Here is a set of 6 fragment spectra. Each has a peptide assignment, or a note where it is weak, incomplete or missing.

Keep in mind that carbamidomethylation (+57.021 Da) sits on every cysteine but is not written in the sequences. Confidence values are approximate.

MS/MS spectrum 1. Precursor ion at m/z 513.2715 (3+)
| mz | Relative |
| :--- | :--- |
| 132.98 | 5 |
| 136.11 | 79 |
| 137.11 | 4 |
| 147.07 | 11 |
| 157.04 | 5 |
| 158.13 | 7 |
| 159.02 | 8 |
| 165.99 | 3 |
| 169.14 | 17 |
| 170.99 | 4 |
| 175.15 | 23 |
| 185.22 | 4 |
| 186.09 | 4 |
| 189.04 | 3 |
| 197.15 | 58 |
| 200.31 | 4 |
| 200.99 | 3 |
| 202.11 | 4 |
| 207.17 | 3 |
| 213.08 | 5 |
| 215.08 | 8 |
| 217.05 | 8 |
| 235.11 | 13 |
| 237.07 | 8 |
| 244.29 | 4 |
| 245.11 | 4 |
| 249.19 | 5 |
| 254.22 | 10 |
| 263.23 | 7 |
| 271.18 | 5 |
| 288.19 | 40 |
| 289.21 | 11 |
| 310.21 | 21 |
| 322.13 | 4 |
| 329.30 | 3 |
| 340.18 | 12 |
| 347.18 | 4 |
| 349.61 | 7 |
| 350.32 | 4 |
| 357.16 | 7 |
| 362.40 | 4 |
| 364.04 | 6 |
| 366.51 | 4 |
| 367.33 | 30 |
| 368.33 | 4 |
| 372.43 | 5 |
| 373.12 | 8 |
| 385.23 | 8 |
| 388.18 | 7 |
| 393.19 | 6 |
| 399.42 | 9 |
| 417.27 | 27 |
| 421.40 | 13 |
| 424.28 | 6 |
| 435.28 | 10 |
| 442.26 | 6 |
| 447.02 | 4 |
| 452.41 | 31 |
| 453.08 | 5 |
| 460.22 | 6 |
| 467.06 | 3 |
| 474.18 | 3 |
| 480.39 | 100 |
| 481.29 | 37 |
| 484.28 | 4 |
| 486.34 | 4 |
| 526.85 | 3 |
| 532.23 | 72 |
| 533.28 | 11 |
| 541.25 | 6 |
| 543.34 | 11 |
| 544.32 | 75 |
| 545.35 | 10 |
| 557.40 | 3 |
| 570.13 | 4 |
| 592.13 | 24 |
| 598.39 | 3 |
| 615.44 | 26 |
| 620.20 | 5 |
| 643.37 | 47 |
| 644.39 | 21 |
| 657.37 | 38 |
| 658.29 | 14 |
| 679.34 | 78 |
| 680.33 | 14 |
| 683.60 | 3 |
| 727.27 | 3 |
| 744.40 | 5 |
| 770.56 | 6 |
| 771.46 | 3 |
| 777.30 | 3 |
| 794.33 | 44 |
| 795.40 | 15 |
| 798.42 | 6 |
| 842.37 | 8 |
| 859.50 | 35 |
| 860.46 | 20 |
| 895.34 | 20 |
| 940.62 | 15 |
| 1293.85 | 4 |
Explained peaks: 175.15 y1 +R, 288.19 y2 +L, 544.32 y4 +QQ, 657.37 y5 +I, 859.50 y7 +SD, 385.23 b4, 679.34 b6 +LT[+79.9663], 340.18 b6++, 271.18 y2-NH3, 421.40 y7-H2O++, 367.33 b4-H2O, 368.33 b4-H2O M+1, 545.35 y4 M+1, 658.29 y5 M+1, 680.33 b6 M+1, 860.46 y7 M+1
Ranking: {"LSLALT[+79.9663]SDIQQLR": 0.70, "LS[+79.9663]LALTSDIQQLR": 0.20, "LSLALTS[+79.9663]DIQQLR": 0.05}
The peaks do not settle the modification site.

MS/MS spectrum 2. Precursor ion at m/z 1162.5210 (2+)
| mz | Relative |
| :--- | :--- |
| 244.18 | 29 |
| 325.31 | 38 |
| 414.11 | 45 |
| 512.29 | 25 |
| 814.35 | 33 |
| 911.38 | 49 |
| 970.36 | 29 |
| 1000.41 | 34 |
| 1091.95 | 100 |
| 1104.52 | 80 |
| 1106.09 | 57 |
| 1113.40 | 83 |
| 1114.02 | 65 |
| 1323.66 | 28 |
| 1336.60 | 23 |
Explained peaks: no assignments
Ranking: unassigned

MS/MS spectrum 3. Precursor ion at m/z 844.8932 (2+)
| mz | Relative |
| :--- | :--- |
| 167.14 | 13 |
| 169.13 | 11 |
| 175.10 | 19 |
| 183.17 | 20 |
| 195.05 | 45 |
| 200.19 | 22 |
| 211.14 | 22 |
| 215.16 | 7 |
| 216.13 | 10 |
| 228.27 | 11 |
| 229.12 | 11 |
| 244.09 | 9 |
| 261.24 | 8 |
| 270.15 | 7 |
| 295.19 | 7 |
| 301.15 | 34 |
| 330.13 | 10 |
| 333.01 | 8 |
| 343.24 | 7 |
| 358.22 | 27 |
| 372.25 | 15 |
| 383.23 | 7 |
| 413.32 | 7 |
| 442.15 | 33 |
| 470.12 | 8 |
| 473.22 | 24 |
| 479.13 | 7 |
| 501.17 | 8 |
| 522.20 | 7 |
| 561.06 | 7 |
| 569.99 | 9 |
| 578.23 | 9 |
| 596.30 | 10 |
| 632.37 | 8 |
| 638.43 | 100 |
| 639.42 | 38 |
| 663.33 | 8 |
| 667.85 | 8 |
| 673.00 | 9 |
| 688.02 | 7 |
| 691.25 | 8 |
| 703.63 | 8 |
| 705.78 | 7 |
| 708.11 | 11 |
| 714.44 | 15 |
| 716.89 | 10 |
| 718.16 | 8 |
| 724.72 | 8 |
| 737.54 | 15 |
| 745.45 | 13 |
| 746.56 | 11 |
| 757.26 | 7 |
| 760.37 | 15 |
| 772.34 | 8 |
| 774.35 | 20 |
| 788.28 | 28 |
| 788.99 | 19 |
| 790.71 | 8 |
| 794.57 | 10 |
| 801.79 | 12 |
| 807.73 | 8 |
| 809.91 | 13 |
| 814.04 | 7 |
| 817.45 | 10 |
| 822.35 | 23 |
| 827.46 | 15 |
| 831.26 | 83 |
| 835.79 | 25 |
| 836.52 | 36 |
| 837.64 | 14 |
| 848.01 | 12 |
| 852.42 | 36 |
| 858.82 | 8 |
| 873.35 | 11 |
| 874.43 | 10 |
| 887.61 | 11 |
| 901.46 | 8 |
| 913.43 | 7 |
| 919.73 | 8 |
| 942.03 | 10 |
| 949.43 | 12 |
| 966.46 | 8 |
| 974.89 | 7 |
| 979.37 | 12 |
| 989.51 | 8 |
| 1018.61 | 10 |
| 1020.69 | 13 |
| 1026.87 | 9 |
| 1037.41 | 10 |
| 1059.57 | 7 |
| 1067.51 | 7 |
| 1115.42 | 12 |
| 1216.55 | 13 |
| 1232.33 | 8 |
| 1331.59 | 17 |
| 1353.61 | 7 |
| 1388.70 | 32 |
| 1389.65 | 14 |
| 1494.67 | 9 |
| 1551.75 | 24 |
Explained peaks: 244.09 y2 +PK, 301.15 y3 +G, 358.22 y4 +G, 473.22 y5 +D, 442.15 b4, 1216.55 b10, 1331.59 b11 +D, 1388.70 b12 +G, 632.37 y12-H3PO4++, 638.43 b6-H2O, 835.79 parent-H2O++, 639.42 b6-H2O M+1, 1389.65 b12 M+1
Ranking: {"GNRNLTS[+79.9663]FFVDGGPK": 0.50, "GNRNLT[+79.9663]SFFVDGGPK": 0.40}
The peaks do not settle the modification site.

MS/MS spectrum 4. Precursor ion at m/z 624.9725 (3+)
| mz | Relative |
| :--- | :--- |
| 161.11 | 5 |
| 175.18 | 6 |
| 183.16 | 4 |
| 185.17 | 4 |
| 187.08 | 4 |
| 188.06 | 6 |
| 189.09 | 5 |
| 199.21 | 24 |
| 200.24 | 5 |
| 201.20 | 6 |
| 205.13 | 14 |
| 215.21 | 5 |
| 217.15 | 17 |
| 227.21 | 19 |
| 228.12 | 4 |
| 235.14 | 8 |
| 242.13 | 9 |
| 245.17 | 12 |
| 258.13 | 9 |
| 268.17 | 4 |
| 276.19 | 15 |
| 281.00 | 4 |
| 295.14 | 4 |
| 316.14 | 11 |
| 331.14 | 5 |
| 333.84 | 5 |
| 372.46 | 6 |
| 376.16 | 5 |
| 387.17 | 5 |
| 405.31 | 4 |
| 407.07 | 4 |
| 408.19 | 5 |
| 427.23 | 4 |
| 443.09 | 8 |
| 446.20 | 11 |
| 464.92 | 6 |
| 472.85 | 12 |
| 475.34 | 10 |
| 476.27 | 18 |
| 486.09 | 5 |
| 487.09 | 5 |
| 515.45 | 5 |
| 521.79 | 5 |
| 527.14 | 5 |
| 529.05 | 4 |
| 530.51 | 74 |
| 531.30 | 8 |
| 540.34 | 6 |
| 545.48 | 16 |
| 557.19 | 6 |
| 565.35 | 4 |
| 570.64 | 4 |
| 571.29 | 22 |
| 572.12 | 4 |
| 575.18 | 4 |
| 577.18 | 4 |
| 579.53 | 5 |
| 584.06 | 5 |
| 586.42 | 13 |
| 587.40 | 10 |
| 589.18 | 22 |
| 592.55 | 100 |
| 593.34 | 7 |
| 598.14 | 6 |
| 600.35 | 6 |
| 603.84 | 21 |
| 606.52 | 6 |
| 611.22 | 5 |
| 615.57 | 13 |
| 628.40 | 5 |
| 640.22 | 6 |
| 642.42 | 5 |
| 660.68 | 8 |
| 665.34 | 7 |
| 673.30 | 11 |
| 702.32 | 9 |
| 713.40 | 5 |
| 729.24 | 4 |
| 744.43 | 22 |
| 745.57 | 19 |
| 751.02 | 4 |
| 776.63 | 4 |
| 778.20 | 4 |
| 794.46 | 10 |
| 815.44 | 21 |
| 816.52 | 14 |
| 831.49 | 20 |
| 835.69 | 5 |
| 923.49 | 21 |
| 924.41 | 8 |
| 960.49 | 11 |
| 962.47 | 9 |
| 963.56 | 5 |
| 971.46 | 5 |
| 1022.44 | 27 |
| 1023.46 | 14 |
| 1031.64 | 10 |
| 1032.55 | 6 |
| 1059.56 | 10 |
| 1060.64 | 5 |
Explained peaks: 276.19 y2 +EK, 405.31 y3 +E, 476.27 y4 +A, 702.32 y6 +LL, 831.49 y7 +E, 960.49 y8 +E, 1031.64 y9 +A, 205.13 b2 +GM[+15.9949], 446.20 b4 +LK, 521.79 b9++, 586.42 b10++ +E, 258.13 y2-H2O, 665.34 y12-H3PO4++, 187.08 b2-H2O, 744.43 b7-H3PO4, 408.19 b8-H3PO4++, 472.85 b9-H3PO4++, 571.29 y5-H2O or y10-H2O++, 592.55 parent-H3PO4+++, 1032.55 y9 M+1
Ranking: {"GM[+15.9949]LKT[+79.9663]SKAEELLAEEK": 0.65, "GM[+15.9949]LKTS[+79.9663]KAEELLAEEK": 0.35}
The peaks do not settle the modification site.

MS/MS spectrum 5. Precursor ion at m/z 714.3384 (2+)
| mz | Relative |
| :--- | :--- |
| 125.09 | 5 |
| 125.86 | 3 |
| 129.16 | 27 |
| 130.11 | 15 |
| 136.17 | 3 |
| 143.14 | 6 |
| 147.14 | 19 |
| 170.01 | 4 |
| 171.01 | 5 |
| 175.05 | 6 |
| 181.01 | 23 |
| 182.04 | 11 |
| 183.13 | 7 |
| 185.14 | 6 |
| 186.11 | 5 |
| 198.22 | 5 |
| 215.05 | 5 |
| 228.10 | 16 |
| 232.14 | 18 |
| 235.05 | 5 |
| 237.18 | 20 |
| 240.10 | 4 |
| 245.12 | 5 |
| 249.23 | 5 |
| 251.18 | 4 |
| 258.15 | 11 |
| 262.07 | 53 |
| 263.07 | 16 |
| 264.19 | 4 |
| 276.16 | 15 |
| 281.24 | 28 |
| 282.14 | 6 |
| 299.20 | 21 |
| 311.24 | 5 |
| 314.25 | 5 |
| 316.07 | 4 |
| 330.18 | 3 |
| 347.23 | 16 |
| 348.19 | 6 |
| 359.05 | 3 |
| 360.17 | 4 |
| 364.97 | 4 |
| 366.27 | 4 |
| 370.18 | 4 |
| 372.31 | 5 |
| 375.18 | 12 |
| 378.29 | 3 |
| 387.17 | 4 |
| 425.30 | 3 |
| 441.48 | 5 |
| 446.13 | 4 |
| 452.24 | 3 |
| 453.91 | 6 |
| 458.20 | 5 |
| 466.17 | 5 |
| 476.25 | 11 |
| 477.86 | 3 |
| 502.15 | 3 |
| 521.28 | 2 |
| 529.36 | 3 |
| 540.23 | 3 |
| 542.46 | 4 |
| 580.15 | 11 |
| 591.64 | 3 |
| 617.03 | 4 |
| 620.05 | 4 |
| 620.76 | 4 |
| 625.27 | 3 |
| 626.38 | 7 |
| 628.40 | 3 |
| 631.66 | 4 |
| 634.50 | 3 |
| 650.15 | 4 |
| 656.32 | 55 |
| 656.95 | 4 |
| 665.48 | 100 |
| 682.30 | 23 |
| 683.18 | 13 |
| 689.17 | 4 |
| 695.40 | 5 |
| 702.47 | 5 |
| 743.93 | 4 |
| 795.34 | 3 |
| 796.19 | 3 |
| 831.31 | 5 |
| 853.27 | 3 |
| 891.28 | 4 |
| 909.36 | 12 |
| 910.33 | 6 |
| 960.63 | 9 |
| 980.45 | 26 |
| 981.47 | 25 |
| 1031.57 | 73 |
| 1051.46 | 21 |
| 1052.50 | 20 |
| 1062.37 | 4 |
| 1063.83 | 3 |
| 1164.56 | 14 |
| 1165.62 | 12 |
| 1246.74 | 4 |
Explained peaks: 147.14 y1 +K, 276.16 y2 +E, 476.25 y4 +AE, 702.47 y6 +LL, 831.31 y7 +E, 960.63 y8 +E, 1031.57 y9 +A, 1246.74 y11 +SK, 129.16 y1-H2O, 258.15 y2-H2O, 387.17 y3-H2O, 458.20 y4-H2O, 171.01 b2-H3PO4, 251.18 b2-H2O, 299.20 b3-H3PO4, 370.18 b4-H3PO4, 580.15 b5-NH3, 628.40 b6-H3PO4, 665.48 parent-H3PO4++
Ranking: {"T[+79.9663]SKAEELLAEEK": 0.95}

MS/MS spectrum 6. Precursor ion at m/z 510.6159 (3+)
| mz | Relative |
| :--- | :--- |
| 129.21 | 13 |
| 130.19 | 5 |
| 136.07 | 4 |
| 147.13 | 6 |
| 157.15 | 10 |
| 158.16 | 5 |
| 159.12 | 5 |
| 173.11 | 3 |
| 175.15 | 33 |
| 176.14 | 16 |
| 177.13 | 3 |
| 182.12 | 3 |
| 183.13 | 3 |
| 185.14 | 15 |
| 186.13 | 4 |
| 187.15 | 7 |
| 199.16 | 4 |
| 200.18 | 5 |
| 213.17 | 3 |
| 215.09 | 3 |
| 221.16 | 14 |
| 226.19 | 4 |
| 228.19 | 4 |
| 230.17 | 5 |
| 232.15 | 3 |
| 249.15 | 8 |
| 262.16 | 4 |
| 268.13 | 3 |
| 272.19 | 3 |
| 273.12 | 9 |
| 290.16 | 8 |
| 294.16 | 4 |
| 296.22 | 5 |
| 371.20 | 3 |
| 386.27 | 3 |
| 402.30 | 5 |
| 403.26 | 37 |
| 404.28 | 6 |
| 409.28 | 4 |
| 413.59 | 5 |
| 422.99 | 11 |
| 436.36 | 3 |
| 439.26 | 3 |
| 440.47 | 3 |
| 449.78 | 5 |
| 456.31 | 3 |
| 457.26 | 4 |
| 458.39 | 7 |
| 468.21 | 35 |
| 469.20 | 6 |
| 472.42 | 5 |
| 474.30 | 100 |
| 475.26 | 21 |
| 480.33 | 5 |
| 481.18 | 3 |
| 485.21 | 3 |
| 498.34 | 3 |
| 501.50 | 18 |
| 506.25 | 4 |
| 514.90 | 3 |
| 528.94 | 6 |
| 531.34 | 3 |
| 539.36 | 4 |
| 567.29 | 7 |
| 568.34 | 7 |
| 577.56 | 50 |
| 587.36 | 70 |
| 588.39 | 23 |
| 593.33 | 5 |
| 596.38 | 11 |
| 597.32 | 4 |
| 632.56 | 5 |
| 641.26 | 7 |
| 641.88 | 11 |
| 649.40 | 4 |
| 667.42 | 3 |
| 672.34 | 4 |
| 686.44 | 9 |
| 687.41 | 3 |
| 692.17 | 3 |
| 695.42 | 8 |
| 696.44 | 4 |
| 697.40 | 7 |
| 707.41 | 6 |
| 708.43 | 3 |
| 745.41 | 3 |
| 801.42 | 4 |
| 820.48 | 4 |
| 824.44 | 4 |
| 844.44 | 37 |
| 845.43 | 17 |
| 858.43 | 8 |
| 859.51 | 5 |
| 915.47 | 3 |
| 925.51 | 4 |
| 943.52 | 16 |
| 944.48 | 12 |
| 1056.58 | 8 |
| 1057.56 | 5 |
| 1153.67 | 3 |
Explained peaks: 175.15 y1 +R, 403.26 y3 +EV, 474.30 y4 +A, 587.36 y5 +I, 943.52 b7, 1056.58 b8 +I, 157.15 y1-H2O, 457.26 y4-NH3, 249.15 b2-NH3, 925.51 b7-H2O, 404.28 y3 M+1, 475.26 y4 M+1, 588.39 y5 M+1, 944.48 b7 M+1, 1057.56 b8 M+1
Ranking: {"HKILQRS[+79.9663]IAEVR": 0.90}

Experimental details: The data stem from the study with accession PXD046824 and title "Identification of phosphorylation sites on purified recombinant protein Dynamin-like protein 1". The sample derives from Homo sapiens. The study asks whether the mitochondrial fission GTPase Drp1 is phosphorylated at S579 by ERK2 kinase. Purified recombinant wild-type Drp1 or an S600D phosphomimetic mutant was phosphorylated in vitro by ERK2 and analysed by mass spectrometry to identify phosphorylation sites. The measurements were made on Orbitrap Fusion. Low-resolution MS/MS; allow 0.5 m/z on fragment masses.